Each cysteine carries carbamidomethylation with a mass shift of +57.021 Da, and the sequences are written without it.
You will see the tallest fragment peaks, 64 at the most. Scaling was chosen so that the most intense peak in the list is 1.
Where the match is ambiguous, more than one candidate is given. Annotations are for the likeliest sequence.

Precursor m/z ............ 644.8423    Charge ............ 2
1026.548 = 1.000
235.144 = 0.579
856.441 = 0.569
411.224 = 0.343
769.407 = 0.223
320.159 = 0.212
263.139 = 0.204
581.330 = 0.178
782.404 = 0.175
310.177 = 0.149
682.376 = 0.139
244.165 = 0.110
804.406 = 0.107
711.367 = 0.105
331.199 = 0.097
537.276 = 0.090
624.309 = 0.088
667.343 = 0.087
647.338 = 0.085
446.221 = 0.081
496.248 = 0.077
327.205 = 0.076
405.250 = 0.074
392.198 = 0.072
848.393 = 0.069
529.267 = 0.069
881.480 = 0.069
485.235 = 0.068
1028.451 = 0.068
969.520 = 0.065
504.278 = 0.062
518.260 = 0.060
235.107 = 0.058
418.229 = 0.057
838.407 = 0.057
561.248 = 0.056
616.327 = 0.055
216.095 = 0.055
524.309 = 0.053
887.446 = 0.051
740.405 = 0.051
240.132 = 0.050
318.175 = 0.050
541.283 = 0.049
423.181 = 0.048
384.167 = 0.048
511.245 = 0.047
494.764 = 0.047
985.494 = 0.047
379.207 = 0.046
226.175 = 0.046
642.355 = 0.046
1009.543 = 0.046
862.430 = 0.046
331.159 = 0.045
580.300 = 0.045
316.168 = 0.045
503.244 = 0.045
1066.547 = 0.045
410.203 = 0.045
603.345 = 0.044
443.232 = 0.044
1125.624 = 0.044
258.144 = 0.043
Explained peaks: [(310.177, "y2 +YK"), (411.224, "y3 +T"), (524.309, "y4 +I"), (581.330, "y5 +G"), (682.376, "y6 +T"), (769.407, "y7 +S"), (856.441, "y8 +S"), (969.520, "y9 +L"), (1026.548, "y10 +G"), (1125.624, "y11 +V"), (263.139, "b2 +YV"), (320.159, "b3 +G"), (235.144, "a2"), (258.144, "int GLS")]
Proposed sequence: YVGLSSTGITYK [near certain]
Molecular formula: C59H93N13O19 | Calculated monoisotopic mass: 1287.6711 Da | Precursor error: -0.8 ppm | Intensity explained: 54% | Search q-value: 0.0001 | Order taken from the database: Y11-K12

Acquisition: The sample analysed here came from Arabidopsis thaliana. enzyme=trypsin. Instrument of acquisition: maXis.